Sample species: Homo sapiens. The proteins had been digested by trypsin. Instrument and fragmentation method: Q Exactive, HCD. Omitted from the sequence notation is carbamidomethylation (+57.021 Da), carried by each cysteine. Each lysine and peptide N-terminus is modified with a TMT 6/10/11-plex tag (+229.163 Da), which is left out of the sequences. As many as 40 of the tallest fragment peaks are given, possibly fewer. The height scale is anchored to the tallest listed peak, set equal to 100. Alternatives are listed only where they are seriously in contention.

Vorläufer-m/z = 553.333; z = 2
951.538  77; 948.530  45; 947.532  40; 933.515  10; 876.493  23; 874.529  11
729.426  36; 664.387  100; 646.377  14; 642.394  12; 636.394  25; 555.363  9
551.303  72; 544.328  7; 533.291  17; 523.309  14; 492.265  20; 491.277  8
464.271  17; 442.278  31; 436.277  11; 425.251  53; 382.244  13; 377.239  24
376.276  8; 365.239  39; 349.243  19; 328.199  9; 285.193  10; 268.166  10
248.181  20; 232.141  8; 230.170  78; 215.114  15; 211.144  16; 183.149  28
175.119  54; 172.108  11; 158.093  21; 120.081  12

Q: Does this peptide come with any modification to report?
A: The answer is no.

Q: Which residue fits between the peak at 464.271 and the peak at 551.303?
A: A difference of 87.032 is observed; it matches serine (S), residue mass 87.032.

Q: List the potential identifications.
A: FSSLPLGR, very high

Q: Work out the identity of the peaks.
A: 120.081 = immonium F | 158.093 = y1-NH3+ | 175.119 = y1+ | 183.149 = int(LP-CO) | 211.144 = int(LP) | 215.114 = y2-NH3+ | 230.170 = tag ion | 232.141 = y2+ | 268.166 = int(PLG) | 328.199 = y3-NH3+ | 349.243 = a1+ | 377.239 = b1+ | 425.251 = y4-NH3+ | 436.277 = a2+ | 442.278 = y4+ | 464.271 = b2+ | 523.309 = a3+ | 533.291 = b3-H2O+ | 544.328 = parent-H2O++ | 551.303 = b3+ | 555.363 = y5+ | 636.394 = a4+ | 642.394 = y6+ | 646.377 = b4-H2O+ | 664.387 = b4+ | 729.426 = y7+ | 874.529 = b6+